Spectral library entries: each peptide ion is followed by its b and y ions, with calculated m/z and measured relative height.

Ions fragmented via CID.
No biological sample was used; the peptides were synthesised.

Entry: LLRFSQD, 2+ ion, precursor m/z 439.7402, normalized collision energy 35
[
Mz 134.045 Int 8 y1
Mz 227.175 Int 24 b2
Mz 262.103 Int 10 y2
Mz 309.192 Int 2 b5(2+)
Mz 349.135 Int 7 y3
Mz 373.221 Int 100 b6(2+)
Mz 383.277 Int 40 b3
Mz 496.204 Int 24 y4
Mz 530.345 Int 13 b4
Mz 617.377 Int 30 b5
Mz 652.305 Int 64 y5
Mz 745.436 Int 32 b6
Mz 765.389 Int 5 y6
]

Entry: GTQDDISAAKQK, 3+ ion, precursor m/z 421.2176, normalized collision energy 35
[
Mz 159.076 Int 9 b2
Mz 273.174 Int 1 y5(2+)
Mz 316.690 Int 4 y6(2+)
Mz 373.232 Int 11 y7(2+)
Mz 402.162 Int 9 b4
Mz 403.266 Int 1 y3
Mz 430.745 Int 3 y8(2+)
Mz 474.303 Int 1 y4
Mz 488.259 Int 37 y9(2+)
Mz 552.288 Int 100 y10(2+)
Mz 558.270 Int 2 b11(2+)
]

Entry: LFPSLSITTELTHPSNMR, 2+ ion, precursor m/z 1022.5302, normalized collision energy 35
[
Mz 507.234 Int 1 y4
Mz 558.329 Int 1 b5
Mz 604.287 Int 49 y5
Mz 645.361 Int 2 b6
Mz 700.354 Int 1 y12(2+)
Mz 741.346 Int 25 y6
Mz 743.870 Int 4 y13(2+)
Mz 758.445 Int 2 b7
Mz 800.412 Int 2 y14(2+)
Mz 842.394 Int 19 y7
Mz 843.928 Int 2 y15(2+)
Mz 859.492 Int 1 b8
Mz 892.454 Int 100 y16(2+)
Mz 955.478 Int 16 y8
Mz 965.988 Int 5 y17(2+)
Mz 1084.520 Int 8 y9
Mz 1089.583 Int 3 b10
Mz 1185.568 Int 12 y10
Mz 1202.667 Int 3 b11
Mz 1286.616 Int 31 y11
Mz 1303.714 Int 3 b12
Mz 1399.700 Int 9 y12
Mz 1440.773 Int 30 b13
Mz 1486.732 Int 15 y13
Mz 1599.816 Int 1 y14
Mz 1686.848 Int 2 y15
Mz 1738.901 Int 1 b16
Mz 1783.901 Int 5 y16
Mz 1869.942 Int 3 b17
]

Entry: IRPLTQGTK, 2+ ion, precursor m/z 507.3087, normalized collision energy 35
[
Mz 147.113 Int 3 y1
Mz 248.160 Int 5 y2
Mz 270.192 Int 33 b2
Mz 305.182 Int 11 y3
Mz 372.716 Int 5 y7(2+)
Mz 383.732 Int 5 b7(2+)
Mz 433.241 Int 7 y4
Mz 434.256 Int 8 b8(2+)
Mz 450.767 Int 7 y8(2+)
Mz 480.329 Int 15 b4
Mz 534.288 Int 8 y5
Mz 581.377 Int 8 b5
Mz 709.436 Int 23 b6
Mz 744.425 Int 100 y7
Mz 766.457 Int 20 b7
Mz 867.505 Int 30 b8
]

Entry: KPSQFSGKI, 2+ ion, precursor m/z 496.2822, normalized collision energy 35
[
Mz 226.155 Int 30 b2
Mz 260.197 Int 5 y2
Mz 313.187 Int 4 b3
Mz 317.218 Int 5 y3
Mz 383.708 Int 1 y7(2+)
Mz 404.250 Int 11 y4
Mz 430.735 Int 100 b8(2+)
Mz 432.235 Int 27 y8(2+)
Mz 441.246 Int 11 b4
Mz 551.319 Int 10 y5
Mz 588.314 Int 19 b5
Mz 675.346 Int 33 b6
Mz 679.377 Int 6 y6
Mz 732.367 Int 81 b7
Mz 766.409 Int 28 y7
Mz 860.462 Int 35 b8
Mz 863.462 Int 68 y8
]

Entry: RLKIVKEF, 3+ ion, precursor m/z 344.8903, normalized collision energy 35
[
Mz 166.086 Int 17 y1
Mz 199.647 Int 1 b3(2+)
Mz 212.116 Int 1 y3(2+)
Mz 256.189 Int 48 b4(2+)
Mz 261.650 Int 4 y4(2+)
Mz 270.192 Int 19 b2
Mz 295.129 Int 4 y2
Mz 305.724 Int 6 b5(2+)
Mz 318.192 Int 73 y5(2+)
Mz 369.771 Int 18 b6(2+)
Mz 382.239 Int 3 y6(2+)
Mz 398.287 Int 100 b3
Mz 423.224 Int 29 y3
Mz 434.292 Int 35 b7(2+)
Mz 511.371 Int 3 b4
Mz 522.292 Int 61 y4
Mz 610.440 Int 4 b5
Mz 635.376 Int 9 y5
]

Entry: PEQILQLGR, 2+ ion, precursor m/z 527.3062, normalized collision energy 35
[
Mz 175.119 Int 3 y1
Mz 227.103 Int 30 b2
Mz 232.140 Int 16 y2
Mz 345.224 Int 30 y3
Mz 355.161 Int 55 b3
Mz 414.259 Int 5 y7(2+)
Mz 468.245 Int 32 b4
Mz 473.283 Int 58 y4
Mz 478.780 Int 2 y8(2+)
Mz 581.329 Int 21 b5
Mz 586.367 Int 82 y5
Mz 699.451 Int 61 y6
Mz 709.388 Int 15 b6
Mz 822.472 Int 13 b7
Mz 827.510 Int 100 y7
Mz 879.493 Int 3 b8
Mz 956.552 Int 14 y8
]

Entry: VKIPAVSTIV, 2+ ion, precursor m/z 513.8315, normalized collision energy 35
[
Mz 228.171 Int 23 b2
Mz 231.170 Int 11 y2
Mz 255.176 Int 1 b5(2+)
Mz 332.218 Int 3 y3
Mz 341.255 Int 23 b3
Mz 398.750 Int 11 b8(2+)
Mz 419.250 Int 56 y4
Mz 438.307 Int 5 b4
Mz 455.292 Int 85 b9(2+)
Mz 464.297 Int 5 y9(2+)
Mz 589.356 Int 2 y6
Mz 608.413 Int 100 b6
Mz 686.408 Int 51 y7
Mz 695.445 Int 7 b7
Mz 796.493 Int 19 b8
Mz 799.492 Int 44 y8
Mz 909.577 Int 25 b9
Mz 927.587 Int 2 y9
]

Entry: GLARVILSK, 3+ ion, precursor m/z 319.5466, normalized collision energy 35
[
Mz 171.113 Int 9 b2
Mz 249.163 Int 1 b5(2+)
Mz 305.705 Int 10 b6(2+)
Mz 347.229 Int 10 y3
Mz 358.245 Int 2 y6(2+)
Mz 393.763 Int 100 y7(2+)
Mz 497.319 Int 1 b5
]

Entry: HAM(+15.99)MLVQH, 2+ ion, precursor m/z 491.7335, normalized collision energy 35
[
Mz 156.077 Int 35 y1
Mz 209.103 Int 26 b2
Mz 248.648 Int 17 y4(2+)
Mz 284.135 Int 9 y2
Mz 300.635 Int 9 b5(2+)
Mz 350.169 Int 4 b6(2+)
Mz 356.139 Int 17 b3
Mz 383.204 Int 22 y3
Mz 414.199 Int 9 b7(2+)
Mz 423.204 Int 9 y7(2+)
Mz 600.263 Int 30 b5
Mz 627.328 Int 17 y5
Mz 699.332 Int 43 b6
Mz 774.364 Int 35 y6
Mz 827.390 Int 100 b7
Mz 845.401 Int 22 y7
]

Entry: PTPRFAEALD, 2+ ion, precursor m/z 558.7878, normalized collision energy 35
[
Mz 199.108 Int 15 b2
Mz 247.129 Int 11 y2
Mz 296.160 Int 2 b3
Mz 300.169 Int 2 b5(2+)
Mz 318.166 Int 4 y3
Mz 335.687 Int 3 b6(2+)
Mz 400.208 Int 18 b7(2+)
Mz 411.211 Int 2 y7(2+)
Mz 435.727 Int 82 b8(2+)
Mz 447.209 Int 5 y4
Mz 452.262 Int 8 b4
Mz 459.738 Int 10 y8(2+)
Mz 492.269 Int 66 b9(2+)
Mz 510.261 Int 3 y9(2+)
Mz 518.246 Int 2 y5
Mz 599.330 Int 4 b5
Mz 665.314 Int 2 y6
Mz 670.367 Int 17 b6
Mz 799.410 Int 26 b7
Mz 821.415 Int 1 y7
Mz 870.447 Int 79 b8
Mz 918.468 Int 100 y8
Mz 983.531 Int 7 b9
Mz 1019.516 Int 4 y9
]

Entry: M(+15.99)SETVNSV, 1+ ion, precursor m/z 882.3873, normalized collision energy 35
[
Mz 319.161 Int 5 y3
Mz 364.117 Int 21 b3
Mz 418.230 Int 7 y4
Mz 465.165 Int 36 b4
Mz 519.277 Int 28 y5
Mz 564.233 Int 97 b5
Mz 648.320 Int 16 y6
Mz 678.276 Int 74 b6
Mz 735.352 Int 2 y7
Mz 765.308 Int 100 b7
]

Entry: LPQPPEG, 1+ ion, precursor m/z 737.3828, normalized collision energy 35
[
Mz 302.135 Int 30 y3
Mz 339.203 Int 2 b3
Mz 399.187 Int 100 y4
Mz 436.255 Int 4 b4
Mz 527.246 Int 5 y5
Mz 624.299 Int 7 y6
Mz 662.351 Int 9 b6
]

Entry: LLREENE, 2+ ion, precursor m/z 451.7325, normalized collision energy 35
[
Mz 148.060 Int 35 y1
Mz 227.175 Int 35 b2
Mz 262.103 Int 35 y2
Mz 338.648 Int 4 y5(2+)
Mz 378.206 Int 88 b6(2+)
Mz 383.277 Int 35 b3
Mz 391.146 Int 12 y3
Mz 395.190 Int 15 y6(2+)
Mz 512.319 Int 15 b4
Mz 520.189 Int 12 y4
Mz 641.362 Int 73 b5
Mz 676.290 Int 96 y5
Mz 755.405 Int 100 b6
Mz 789.374 Int 12 y6
]